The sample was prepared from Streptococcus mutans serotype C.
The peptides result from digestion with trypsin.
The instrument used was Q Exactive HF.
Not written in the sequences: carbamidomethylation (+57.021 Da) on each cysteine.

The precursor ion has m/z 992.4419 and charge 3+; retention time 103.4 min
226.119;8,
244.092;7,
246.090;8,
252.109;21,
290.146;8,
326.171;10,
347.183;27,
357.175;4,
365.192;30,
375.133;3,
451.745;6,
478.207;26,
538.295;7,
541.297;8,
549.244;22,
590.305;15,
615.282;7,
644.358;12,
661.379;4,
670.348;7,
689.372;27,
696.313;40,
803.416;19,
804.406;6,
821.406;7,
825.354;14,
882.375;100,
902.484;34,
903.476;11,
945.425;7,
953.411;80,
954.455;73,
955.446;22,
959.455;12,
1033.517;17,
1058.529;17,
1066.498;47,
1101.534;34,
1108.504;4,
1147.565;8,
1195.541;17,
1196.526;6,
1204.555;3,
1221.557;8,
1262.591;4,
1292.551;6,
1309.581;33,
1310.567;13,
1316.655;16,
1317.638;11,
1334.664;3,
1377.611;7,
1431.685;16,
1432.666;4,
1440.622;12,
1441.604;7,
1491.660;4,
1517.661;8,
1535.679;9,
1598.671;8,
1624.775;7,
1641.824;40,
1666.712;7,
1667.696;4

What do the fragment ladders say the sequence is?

With m/z 992.4419 and charge 3+, the precursor has a neutral mass of 2974.304 Da.

y ladder as read from the C-terminus, with water plus a proton (19.018) as the base:
y2 290.146: +271.128 = a gap that could be D + R
y4 478.207: +188.061 = a gap that could be G + M, or S + T
y5 549.244: +71.037 = A
y6 696.313: +147.069 = F
y7 825.354: +129.041 = E
y8 882.375: +57.021 = G
y9 953.411: +71.036 = A
y10 1066.498: +113.087 = L/I
y11 1195.541: +129.043 = E
y12 1309.581: +114.040 = N
y13 1440.622: +131.041 = M
Last y ion to whole peptide (MH+): 1534.69 = a gap of unknown composition

The b-ion series, read from the N-terminus, with a start of 1.007 (one proton):
b2 252.109: +251.102 = a gap that could be H + N
b3 365.192: +113.083 = L/I
b5 590.305: +225.113 = a gap that could be P + Q
b6 689.372: +99.067 = V
b7 803.416: +114.044 = N
b8 902.484: +99.068 = V
b9 1033.517: +131.033 = M
b10 1147.565: +114.048 = N
b11 1262.591: +115.026 = D
b12 1377.611: +115.020 = D
b14 1535.679: +158.068 = a gap that could be A + S, or G + T
b15 1666.712: +131.033 = M

Together the steps give <gap 251.102>L<gap 225.113>VNVMNDD<gap 158.068>MNELAGEFA<gap 188.061><gap 271.128>, with each open stretch written as its mass. I and L are not distinguished.

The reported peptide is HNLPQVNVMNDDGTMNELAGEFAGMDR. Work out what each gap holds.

The gap of 251.102 is HN, calculated 251.102.
The gap of 225.113 is PQ, calculated 225.111.
The gap of 158.068 is GT, calculated 158.069.
The gap of 188.061 is GM, calculated 188.062.
The gap of 271.128 is DR, calculated 271.128.
Whole peptide: calculated 2974.301 Da, measured 2974.304.

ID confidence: 99%
Matched peaks:
882.375	y8+
953.411	y9+
1066.498	y10+
696.313	y6+
902.484	b8+
1309.581	y12+
365.192	b3+
689.372	b6+
347.183	b3-H2O+
478.207	y4+
549.244	y5+
252.109	b2+
803.416	b7+
1195.541	y11+
1033.517	b9+
590.305	b5+
825.354	y7+
1440.622	y13+
1535.679	b14+
1517.661	b14-H2O+
226.119	PQ internal
290.146	y2+
1147.565	b10+
246.090	MN internal
1377.611	b12+
538.295	PQVNV internal
1666.712	b15+
244.092	NE internal
1292.551	y12-NH3+
451.745	b8++
1262.591	b11+
357.175	NEL internal
661.379	a6+
375.133	MNE internal
Looks chimeric with: LPGNQQGTYVYLPIDSKFPLENYYR (3+), giving b9+ 959.455, b10+ 1058.529, y8+ 1101.534, y10+ 1316.655, b12+ 1334.664, y11+ 1431.685, y13+ 1641.824